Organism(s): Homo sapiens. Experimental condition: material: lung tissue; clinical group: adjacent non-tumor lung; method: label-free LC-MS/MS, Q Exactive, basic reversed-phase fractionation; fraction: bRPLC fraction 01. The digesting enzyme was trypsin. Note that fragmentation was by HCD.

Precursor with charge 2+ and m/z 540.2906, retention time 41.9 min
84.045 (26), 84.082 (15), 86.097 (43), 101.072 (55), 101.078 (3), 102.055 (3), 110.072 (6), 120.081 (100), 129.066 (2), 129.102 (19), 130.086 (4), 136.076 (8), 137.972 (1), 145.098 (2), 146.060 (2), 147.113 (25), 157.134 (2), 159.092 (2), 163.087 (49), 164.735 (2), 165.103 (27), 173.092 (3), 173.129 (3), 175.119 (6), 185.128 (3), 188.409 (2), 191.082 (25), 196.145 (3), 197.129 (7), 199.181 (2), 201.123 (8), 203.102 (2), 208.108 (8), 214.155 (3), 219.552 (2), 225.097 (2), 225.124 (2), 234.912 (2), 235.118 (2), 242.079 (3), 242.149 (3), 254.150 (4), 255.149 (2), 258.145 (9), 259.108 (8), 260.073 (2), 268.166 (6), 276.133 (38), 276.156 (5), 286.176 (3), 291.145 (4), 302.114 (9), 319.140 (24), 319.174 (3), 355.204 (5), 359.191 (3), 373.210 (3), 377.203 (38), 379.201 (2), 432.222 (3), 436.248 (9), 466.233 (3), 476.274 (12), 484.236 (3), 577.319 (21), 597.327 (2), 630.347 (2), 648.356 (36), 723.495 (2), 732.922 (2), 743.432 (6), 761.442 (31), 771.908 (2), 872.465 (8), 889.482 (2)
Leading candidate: [Carbamyl]-FQIATVTEK
P(correct): 0.99
Modified residues: carbamylation on the N-terminus
Bonds covered: 8 of 8
From protein: Proteasome subunit beta type-4 (PSMB4, P28070)
Location: 232-240
Precursor neutral mass: 1078.567 Da
Peak annotations: 147.113: y1, 276.156: y2, 377.203: y3, 476.274: y4, 577.319: y5, 648.356: y6, 761.442: y7, 191.082: b1, 319.140: b2, 432.222: b3, 129.102: y1-H2O, 130.086: y1-NH3, 258.145: y2-H2O, 359.191: y3-H2O, 630.347: y6-H2O, 743.432: y7-H2O, 872.465: y8-NH3, 436.248: y8-H2O^2, 302.114: b2-NH3, 163.087: a1, 291.145: a2, 145.098: int. AT-CO, 157.134: int. IA-CO, 173.092: int. AT, 173.129: int. TV-CO, 185.128: int. IA, 201.123: int. TV, 214.155: int. QI-CO, 242.149: int. QI, 268.166: int. IAT-H2O, 286.176: int. IAT, 373.210: int. ATVT, 84.045: imm E-H2O, 84.082: imm K-NH3, 86.097: imm L/I, 101.072: imm Q, 102.055: imm E, 120.081: imm F